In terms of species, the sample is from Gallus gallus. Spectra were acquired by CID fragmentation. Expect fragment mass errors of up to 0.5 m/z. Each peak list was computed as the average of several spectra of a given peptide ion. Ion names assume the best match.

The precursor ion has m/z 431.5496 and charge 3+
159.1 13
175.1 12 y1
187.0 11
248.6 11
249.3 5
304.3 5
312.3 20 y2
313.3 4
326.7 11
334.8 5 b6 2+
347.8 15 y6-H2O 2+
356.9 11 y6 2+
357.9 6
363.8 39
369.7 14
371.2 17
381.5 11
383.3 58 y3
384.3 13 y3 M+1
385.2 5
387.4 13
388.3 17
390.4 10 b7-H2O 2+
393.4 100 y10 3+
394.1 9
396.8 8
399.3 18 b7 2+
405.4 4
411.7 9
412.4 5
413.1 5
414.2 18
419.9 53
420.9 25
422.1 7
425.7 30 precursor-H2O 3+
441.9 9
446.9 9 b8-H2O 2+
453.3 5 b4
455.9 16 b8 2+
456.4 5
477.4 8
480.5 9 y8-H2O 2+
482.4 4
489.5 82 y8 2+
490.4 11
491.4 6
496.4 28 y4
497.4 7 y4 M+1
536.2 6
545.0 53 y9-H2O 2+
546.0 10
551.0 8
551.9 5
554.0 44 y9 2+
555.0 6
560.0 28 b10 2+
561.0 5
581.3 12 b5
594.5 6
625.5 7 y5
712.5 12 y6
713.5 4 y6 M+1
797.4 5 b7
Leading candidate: DAEHKSEIAHR [99%]
Bonds covered: 10 of 10
Protein: Albumin (ALB, P19121)
Protein positions: 27-37
Protein's organism: Gallus gallus
Residues whose order the peaks leave open: none